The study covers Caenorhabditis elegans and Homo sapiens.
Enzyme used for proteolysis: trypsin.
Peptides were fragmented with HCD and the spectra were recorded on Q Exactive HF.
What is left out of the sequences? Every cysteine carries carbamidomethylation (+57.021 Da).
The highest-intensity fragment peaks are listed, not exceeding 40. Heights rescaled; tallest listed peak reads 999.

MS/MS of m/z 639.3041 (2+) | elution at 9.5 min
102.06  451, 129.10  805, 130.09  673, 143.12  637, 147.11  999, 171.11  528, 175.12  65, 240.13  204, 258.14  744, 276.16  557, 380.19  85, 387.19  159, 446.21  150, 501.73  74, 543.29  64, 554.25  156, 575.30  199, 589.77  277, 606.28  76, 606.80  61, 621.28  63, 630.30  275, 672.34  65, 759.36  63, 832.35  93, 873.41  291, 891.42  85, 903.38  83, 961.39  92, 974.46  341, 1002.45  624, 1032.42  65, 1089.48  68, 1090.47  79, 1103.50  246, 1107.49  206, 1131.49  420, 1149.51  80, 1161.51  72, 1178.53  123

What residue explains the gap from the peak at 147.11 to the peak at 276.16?
The difference is 129.05, which corresponds to glutamate (E), residue mass 129.04.

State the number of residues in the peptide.
It contains 11 residues.

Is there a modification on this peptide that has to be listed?
None to report.

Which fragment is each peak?
y1 +K = 147.11, y2 +E = 276.16, y5 +SNE = 606.28, y7 +RE = 891.42, y7(2+) = 446.21, y9 +TD = 1107.49, y9(2+) = 554.25, y10 +A = 1178.53, y10(2+) = 589.77, b2 +VA = 171.11, b4 +TD = 387.19, b5 +R = 543.29, b6 +E = 672.34, b7 +S = 759.36, b8 +N = 873.41, b9 +E = 1002.45, b9(2+) = 501.73, b10 +E = 1131.49, y1-H2O = 129.10, y1-NH3 = 130.09, y2-H2O = 258.14, y9-H2O = 1089.48, y9-NH3 = 1090.47, y10-NH3 = 1161.51, a2 = 143.12, a9 = 974.46, a10 = 1103.50, p-H2O(2+) = 630.30, E immonium = 102.06

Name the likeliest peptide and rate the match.
1. VATDRESNEEK | 99%

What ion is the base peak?
Assignment for m/z 147.11: y1, i.e. the last residue (K), charge 1+.